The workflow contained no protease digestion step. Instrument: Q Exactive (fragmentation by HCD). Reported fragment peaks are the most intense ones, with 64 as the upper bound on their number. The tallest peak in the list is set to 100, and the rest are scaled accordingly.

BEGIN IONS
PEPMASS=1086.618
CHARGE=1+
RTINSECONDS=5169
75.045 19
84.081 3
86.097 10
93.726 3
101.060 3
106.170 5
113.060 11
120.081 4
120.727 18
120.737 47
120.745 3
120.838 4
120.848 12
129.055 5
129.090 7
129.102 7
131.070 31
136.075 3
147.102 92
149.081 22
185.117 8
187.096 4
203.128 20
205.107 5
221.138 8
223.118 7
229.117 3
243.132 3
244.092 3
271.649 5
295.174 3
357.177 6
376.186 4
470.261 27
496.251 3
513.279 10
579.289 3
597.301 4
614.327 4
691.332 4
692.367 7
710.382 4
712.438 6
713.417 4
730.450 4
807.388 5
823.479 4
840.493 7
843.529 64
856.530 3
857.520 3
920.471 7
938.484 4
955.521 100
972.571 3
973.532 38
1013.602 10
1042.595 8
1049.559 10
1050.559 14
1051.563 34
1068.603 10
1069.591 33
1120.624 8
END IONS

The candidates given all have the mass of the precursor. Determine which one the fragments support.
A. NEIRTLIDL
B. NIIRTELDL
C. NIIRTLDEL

A, that is, NEIRTLIDL.

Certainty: 99%
Peak labels: 86.097 = immonium L/I | 229.117 = y2-H2O+ | 244.092 = b2+ | 357.177 = b3+ | 496.251 = b4-NH3+ | 513.279 = b4+ | 597.301 = b5-NH3+ | 614.327 = b5+ | 710.382 = b6-NH3+ | 712.438 = y6-H2O+ | 713.417 = y6-NH3+ | 730.450 = y6+ | 840.493 = b7+ | 843.529 = y7+ | 955.521 = b8+ | 972.571 = y8+ | 1068.603 = p-H2O+ | 1069.591 = p-NH3+